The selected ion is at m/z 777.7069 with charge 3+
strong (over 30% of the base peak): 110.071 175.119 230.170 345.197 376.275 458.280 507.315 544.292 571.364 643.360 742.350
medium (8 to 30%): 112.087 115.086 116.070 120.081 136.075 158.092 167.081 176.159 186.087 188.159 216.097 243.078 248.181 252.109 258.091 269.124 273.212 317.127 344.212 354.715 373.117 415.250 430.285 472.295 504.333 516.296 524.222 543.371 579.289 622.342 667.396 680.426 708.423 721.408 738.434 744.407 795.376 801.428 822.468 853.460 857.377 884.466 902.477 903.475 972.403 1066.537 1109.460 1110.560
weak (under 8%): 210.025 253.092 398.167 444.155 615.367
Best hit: [+229.1629]-DLLHNEDRHDDYFQER
Match confidence: confident
Modifications: a TMT 6/10/11-plex tag on the N-terminus | Calculated mass: 2330.0879 Da | Explained intensity: 55% | Protein's organism: Homo sapiens | Precursor neutral mass: 2330.099 Da
Fragment annotation: cleaved tag = 230.170; H immonium = 110.071; b3 = 571.364; b1 = 345.197; y1 = 175.119; b2 = 458.280; y5 = 742.350; F immonium = 120.081; y6 = 857.377; b4 = 708.423; y1-NH3 = 158.092; Y immonium = 136.075; a2 = 430.285; b4++ = 354.715; b11++ = 795.376; R-NH3 immonium = 112.087; a3 = 543.371; y8 = 1109.460; b7 = 1066.537; a4 = 680.426; y7 = 972.403; DRHD internal = 524.222; HN internal = 252.109; b5 = 822.468; y4 = 579.289; HD internal = 253.092

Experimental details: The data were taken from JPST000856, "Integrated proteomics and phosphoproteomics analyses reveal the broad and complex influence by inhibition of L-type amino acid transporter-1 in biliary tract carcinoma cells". Source species: Homo sapiens. Sample details: strain: KKU-213; material: biliary tract cancer cells; extract: whole proteome. Protease used: trypsin. MS instrument: Q Exactive.